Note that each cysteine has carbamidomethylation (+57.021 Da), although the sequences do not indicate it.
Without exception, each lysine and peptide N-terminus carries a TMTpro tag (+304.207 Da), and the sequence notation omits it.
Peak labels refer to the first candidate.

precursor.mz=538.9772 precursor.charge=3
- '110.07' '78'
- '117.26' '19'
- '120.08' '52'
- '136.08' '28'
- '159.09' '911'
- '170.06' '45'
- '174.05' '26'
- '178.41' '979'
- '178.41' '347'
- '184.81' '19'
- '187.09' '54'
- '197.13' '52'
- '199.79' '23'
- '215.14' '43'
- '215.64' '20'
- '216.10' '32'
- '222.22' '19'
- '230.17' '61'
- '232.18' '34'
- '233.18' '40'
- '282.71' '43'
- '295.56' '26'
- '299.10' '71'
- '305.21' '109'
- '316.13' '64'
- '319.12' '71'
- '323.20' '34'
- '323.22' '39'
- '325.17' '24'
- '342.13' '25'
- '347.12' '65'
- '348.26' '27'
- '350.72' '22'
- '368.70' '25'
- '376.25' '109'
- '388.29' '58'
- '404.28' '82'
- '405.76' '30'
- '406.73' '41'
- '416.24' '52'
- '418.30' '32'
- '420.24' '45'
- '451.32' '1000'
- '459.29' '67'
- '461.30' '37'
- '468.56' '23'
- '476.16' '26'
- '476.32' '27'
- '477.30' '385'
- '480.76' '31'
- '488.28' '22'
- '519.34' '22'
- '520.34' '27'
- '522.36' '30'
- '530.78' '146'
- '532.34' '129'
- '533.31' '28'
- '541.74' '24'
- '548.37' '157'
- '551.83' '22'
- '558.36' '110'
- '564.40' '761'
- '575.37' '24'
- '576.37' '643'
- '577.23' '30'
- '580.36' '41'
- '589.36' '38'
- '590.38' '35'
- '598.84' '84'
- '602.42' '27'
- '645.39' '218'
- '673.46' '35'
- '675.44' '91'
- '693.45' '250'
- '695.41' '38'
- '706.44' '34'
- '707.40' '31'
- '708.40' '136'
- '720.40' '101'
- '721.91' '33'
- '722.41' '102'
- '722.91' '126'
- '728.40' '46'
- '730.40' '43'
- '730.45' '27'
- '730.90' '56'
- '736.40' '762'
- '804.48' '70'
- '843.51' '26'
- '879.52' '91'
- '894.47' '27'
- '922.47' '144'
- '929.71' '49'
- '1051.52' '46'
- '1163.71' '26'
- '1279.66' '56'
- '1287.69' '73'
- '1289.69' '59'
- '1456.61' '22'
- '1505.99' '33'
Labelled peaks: [(159.09, "imm(W)"), (282.71, "y2++"), (305.21, "intact tag"), (316.13, "WE internal"), (319.12, "CW-CO internal"), (347.12, "CW internal"), (348.26, "a1"), (376.25, "b1"), (451.32, "y1"), (459.29, "b2-H2O"), (476.16, "CWE internal"), (477.30, "b2"), (548.37, "a3"), (558.36, "b3-H2O"), (564.40, "y2"), (576.37, "b3"), (675.44, "y3-H2O"), (693.45, "y3"), (708.40, "a4"), (736.40, "b4"), (879.52, "y4"), (1051.52, "b6")]
Match: ATVCWELK - secure
Modified residues: only the fixed ones; Precursor mass error: +0.1 ppm; Share of listed intensity explained: 55%; Protein's organism: Homo sapiens

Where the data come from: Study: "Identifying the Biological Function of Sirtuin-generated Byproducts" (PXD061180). The sample was obtained from Homo sapiens. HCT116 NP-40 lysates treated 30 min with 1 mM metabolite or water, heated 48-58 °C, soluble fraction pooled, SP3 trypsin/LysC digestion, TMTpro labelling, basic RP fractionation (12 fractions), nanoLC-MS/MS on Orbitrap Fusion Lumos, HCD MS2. Sample conditions: strain: HCT116; material: cell lysate; extract: soluble fraction after 48-58 °C heat gradient; multiplexed treatments: water control, O-acetyl-ADP-ribose, ADP-ribose, nicotinamide, NAD, AMP (1 mM each). The protease here was trypsin. The spectra come from Orbitrap Fusion Lumos, and fragmentation was by HCD.